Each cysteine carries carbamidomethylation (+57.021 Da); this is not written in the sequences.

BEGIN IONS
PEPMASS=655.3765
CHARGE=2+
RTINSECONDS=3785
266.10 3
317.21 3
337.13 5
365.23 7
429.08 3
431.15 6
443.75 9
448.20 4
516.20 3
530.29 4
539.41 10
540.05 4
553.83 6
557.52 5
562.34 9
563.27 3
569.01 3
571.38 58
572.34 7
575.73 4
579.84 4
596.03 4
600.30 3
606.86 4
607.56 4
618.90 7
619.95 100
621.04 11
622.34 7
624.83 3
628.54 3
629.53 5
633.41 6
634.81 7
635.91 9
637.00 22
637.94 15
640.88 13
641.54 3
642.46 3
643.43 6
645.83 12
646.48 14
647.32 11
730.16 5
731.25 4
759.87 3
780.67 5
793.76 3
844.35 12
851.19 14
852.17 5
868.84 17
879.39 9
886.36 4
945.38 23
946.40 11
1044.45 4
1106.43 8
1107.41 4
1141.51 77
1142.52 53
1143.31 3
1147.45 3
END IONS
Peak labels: 317.21 -> y3 +LGK, 431.15 -> y4 +N, 530.29 -> y5 +V, 643.43 -> y6 +L, 844.35 -> y8 +NS, 945.38 -> y9 +T, 1044.45 -> y10 +V, 1141.51 -> y11 +P, 571.38 -> y11 2+, 619.95 -> y12 2+ +P, 266.10 -> b3 +APP, 365.23 -> b4 +V, 879.39 -> b9, 1106.43 -> b11 +NL, 448.20 -> b5-H2O, 337.13 -> a4, 646.48 -> parent-H2O 2+, 946.40 -> y9 13C, 1107.41 -> b11 13C, 1142.52 -> y11 13C
Best hit: APPVTNSLVNLGK (near certain, 99%)
Monoisotopic mass: 1308.7402 Da | Mass error: -1.3 ppm | Intensity explained: 59% | Bond coverage: 10 of 12 | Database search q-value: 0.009 | Specificity: one end was not made by the enzyme

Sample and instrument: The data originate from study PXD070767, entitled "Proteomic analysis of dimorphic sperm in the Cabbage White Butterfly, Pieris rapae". The biological material was derived from Pieris rapae rapae. Experimental condition: health: wild-caught adult male. The peptides result from digestion with trypsin. Setup: Orbitrap Fusion Lumos, CID. Fragment tolerance: 0.5 m/z.